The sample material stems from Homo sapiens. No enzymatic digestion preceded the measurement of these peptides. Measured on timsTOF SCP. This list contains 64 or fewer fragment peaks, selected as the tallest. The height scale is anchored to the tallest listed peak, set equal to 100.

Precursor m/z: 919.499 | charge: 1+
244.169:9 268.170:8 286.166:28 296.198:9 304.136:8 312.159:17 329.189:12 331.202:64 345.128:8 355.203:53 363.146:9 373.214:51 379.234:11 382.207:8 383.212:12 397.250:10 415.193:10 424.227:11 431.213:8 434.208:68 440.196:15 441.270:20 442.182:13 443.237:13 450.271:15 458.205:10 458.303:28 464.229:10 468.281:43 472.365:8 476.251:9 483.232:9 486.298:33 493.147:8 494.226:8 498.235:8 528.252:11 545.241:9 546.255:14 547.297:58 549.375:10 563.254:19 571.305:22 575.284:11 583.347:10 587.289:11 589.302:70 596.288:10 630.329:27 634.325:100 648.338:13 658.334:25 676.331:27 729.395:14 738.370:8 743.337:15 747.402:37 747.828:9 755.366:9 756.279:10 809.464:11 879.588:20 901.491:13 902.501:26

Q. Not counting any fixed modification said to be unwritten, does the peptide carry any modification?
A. No, none.

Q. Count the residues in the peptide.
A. Its length is 9 residues.

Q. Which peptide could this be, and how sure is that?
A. ATLSICSPK 99%

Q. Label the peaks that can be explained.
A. 244.169 is y2 | 286.166 is b3 | 304.136 is internal-SIC | 331.202 is y3 | 355.203 is b4-H2O | 373.214 is b4 | 434.208 is y4 | 458.303 is a5 | 468.281 is b5-H2O | 486.298 is b5 | 547.297 is y5 | 571.305 is b6-H2O | 589.302 is b6 | 634.325 is y6 | 648.338 is a7 | 658.334 is b7-H2O | 676.331 is b7 | 729.395 is y7-H2O | 747.402 is y7 | 755.366 is b8-H2O | 901.491 is prec-H2O | 902.501 is prec-NH3

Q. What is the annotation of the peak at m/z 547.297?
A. m/z 547.297: y5, the last 5 residues (ICSPK), charge 1+.